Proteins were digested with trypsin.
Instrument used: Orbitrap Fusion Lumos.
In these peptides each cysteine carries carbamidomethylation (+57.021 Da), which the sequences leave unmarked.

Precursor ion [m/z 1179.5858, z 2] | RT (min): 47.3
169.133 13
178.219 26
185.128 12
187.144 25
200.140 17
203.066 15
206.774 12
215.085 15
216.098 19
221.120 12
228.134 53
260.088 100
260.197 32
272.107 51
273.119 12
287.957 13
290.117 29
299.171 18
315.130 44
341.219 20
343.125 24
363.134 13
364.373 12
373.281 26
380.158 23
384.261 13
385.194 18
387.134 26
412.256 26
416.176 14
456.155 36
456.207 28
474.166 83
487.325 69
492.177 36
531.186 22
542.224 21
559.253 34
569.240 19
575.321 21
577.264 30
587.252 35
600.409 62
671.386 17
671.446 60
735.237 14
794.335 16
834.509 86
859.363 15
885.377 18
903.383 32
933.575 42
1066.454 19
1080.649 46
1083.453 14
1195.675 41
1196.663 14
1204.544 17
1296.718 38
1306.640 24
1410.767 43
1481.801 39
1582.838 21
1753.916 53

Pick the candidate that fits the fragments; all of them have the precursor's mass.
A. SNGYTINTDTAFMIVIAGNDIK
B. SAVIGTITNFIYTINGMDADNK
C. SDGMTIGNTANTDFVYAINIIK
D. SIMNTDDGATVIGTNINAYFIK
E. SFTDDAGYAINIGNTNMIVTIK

C
b and y ion matches: 1 for A, 0 for B, 17 for C, 1 for D and 1 for E.

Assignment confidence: 99%
Peaks accounted for: b3 = 260.088; y7 = 834.509; b5-H2O = 474.166; y4 = 487.325; y5 = 600.409; y6 = 671.446; y16 = 1753.916; internal IN = 228.134; internal GMT-H2O = 272.107; y9 = 1080.649; y12 = 1410.767; y8 = 933.575; y10 = 1195.675; y13 = 1481.801; y11 = 1296.718; b5 = 492.177; b6-H2O = 587.252; y2 = 260.197; internal GMT = 290.117; internal AINI = 412.256; y3 = 373.281; y14 = 1582.838; internal INI = 341.219; internal NT = 216.098; internal AIN = 299.171; internal IN-CO = 200.140; b9-H2O = 859.363; b2 = 203.066; internal AI = 185.128; internal GNT = 273.119